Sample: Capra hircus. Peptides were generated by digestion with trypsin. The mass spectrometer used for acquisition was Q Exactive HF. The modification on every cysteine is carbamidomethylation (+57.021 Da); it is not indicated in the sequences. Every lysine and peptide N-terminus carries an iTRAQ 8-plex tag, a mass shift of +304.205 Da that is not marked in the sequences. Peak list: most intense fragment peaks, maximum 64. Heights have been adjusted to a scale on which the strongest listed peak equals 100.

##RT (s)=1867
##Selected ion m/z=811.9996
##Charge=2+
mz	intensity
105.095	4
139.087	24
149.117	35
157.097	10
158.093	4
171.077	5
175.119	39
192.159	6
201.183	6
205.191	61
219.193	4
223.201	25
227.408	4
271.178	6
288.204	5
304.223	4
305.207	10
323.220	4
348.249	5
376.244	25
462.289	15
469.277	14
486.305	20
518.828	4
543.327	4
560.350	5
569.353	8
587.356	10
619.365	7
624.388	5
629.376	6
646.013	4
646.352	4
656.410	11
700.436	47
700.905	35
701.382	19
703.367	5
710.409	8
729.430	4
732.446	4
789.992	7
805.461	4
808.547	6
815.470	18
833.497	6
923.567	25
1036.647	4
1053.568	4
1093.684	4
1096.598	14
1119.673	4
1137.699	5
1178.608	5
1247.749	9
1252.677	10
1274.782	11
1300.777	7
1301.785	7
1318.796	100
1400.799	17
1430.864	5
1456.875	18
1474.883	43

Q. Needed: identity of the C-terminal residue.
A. Arginine, i.e. R.

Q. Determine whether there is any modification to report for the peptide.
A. No, there is none to report.

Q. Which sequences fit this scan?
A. AKDITPTLR [99%]

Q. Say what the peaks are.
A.
y1 175.12
y2 288.20
y4 486.31
y5 587.36
y6 700.44
y7 815.47
y8 1247.75
y8++ 624.39
b1 376.24
b2 808.55
b3 923.57
b4 1036.65
b4++ 518.83
b5 1137.70
b5++ 569.35
y1-NH3 158.09
y2-NH3 271.18
y4-NH3 469.28
b5-H2O++ 560.35
b7-NH3 1318.80
b8-H2O 1430.86
a1 348.25

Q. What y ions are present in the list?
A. y1, y2, y4, y5, y6, y7 and y8.